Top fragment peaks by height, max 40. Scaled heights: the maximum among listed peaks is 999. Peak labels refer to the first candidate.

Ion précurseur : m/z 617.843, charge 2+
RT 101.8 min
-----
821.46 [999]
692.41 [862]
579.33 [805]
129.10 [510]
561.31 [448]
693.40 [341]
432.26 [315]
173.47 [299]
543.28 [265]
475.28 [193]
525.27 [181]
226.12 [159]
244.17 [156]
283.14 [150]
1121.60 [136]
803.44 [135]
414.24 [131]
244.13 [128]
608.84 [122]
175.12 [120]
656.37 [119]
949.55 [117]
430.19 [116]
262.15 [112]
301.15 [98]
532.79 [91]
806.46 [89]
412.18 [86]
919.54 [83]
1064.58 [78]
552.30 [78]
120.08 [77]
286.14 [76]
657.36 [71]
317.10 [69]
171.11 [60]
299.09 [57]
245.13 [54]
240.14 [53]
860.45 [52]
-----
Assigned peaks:
175.12 y1
262.15 y2
432.26 y4
579.33 y5
692.41 y6
821.46 y7
949.55 y8
475.28 y8(2+)
1064.58 y9
532.79 y9(2+)
1121.60 y10
561.31 y10(2+)
171.11 b2
286.14 b3
414.24 b4
543.28 b5
656.37 b6
803.44 b7
860.45 b8
245.13 y2-NH3
552.30 y10-H2O(2+)
525.27 b5-H2O
608.84 prec-H2O(2+)
244.13 internal DK
301.15 internal GDK
430.19 internal GDKE
120.08 imm F
First choice: IGDKEIFGISR (firm, 99%)
PTMs: none; Molecular formula: C55H91N15O17; Calculated mass: 1233.6717 Da; Explained intensity: 74%; Bond coverage: 10 of 10; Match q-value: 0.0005; Protein match: Bifunctional ligase/repressor BirA (birA, P06709); Observed mass: 1233.671 Da; Cleavage: one end was not made by the enzyme

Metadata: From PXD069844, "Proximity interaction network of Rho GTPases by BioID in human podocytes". The sample analysed here came from Homo sapiens. BioID proximity labelling in immortalized human podocytes with BirA-tagged RhoA, Rac1 and Cdc42 baits. Baits cover wild-type, nucleotide-free and constitutively active forms to map interactors of each nucleotide state. Recorded for this sample: material: immortalized podocytes, streptavidin pulldown; treatment: BioID bait Rac1; genotype: wild type. Digestion: trypsin. The instrument used was Orbitrap Fusion.